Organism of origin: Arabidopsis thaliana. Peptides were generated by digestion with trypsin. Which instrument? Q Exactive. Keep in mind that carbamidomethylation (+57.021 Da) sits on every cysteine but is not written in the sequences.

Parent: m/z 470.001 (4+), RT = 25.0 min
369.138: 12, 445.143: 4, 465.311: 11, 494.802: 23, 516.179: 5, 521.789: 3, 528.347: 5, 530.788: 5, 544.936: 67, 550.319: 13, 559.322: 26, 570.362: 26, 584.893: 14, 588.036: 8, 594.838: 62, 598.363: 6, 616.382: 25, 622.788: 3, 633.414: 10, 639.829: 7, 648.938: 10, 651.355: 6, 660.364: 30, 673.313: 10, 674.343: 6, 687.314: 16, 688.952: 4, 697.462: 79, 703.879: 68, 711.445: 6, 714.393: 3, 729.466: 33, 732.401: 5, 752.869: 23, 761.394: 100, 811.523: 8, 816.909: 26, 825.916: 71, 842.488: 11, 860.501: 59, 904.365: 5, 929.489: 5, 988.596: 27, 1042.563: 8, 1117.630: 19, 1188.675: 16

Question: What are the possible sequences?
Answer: {"LLEDSMAEKMLAREIK": "99%"}

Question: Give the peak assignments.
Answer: 616.382 y5; 729.466 y6; 860.501 y7; 988.596 y8; 494.802 y8++; 1117.630 y9; 559.322 y9++; 1188.675 y10; 594.838 y10++; 660.364 y11++; 703.879 y12++; 761.394 y13++; 825.916 y14++; 598.363 y5-H2O; 711.445 y6-H2O; 842.488 y7-H2O; 550.319 y9-H2O++; 651.355 y11-H2O++; 752.869 y13-NH3++; 816.909 y14-H2O++; 622.788 b11-NH3++

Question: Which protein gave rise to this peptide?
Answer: Chaperone protein ClpC1, chloroplastic (CLPC1, Q9FI56), residues 875 to 890 (not unique: other genes encoding it, 1).

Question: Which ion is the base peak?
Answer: The peak at m/z 761.394 belongs to y13++, i.e. the last 13 residues (DSMAEKMLAREIK), charge 2+.